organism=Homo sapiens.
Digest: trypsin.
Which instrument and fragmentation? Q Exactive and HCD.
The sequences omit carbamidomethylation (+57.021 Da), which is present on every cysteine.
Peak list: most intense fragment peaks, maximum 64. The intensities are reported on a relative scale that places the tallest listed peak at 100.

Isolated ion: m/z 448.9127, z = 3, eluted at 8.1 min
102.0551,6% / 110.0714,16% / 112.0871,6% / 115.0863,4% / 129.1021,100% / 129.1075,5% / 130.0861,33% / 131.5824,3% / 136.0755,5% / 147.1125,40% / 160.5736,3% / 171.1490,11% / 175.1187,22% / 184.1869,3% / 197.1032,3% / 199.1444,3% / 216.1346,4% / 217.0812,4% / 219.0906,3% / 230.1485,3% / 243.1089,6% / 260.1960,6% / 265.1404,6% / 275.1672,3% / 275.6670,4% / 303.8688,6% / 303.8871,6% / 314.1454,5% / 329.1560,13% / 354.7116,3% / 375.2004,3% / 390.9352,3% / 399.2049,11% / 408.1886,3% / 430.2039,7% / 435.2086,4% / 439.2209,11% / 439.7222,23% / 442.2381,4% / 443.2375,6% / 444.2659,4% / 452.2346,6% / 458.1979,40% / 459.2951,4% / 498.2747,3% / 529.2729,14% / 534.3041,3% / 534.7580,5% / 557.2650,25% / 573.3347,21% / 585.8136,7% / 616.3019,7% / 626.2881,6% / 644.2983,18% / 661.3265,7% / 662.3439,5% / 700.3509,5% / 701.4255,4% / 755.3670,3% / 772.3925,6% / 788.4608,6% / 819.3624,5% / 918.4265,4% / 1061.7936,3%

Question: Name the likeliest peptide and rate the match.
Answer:
#1 GRDEVSKNQALK [0.99]

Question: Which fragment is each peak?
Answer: 129.1021 = y1-H2O; 458.1979 = b4; 147.1125 = y1; 130.0861 = y1-NH3; 557.2650 = b5; 573.3347 = y5; 644.2983 = b6; 529.2729 = a5; 329.1560 = b3; 616.3019 = a6; 430.2039 = a4; 112.0871 = Imm-R-NH3; 443.2375 = prec-NH3(3+); 243.1089 = internal NQ; 260.1960 = y2; 772.3925 = b7; 102.0551 = Imm-E; 626.2881 = b6-H2O; 788.4608 = y7; 314.1454 = internal NQA; 534.7580 = b10-NH3(2+); 701.4255 = y6; 459.2951 = y4; 442.2381 = internal KNQA; 444.2659 = y8(2+); 435.2086 = b8-NH3(2+); 216.1346 = internal SK; 197.1032 = b2-NH3; 755.3670 = b7-NH3; 230.1485 = y4(2+)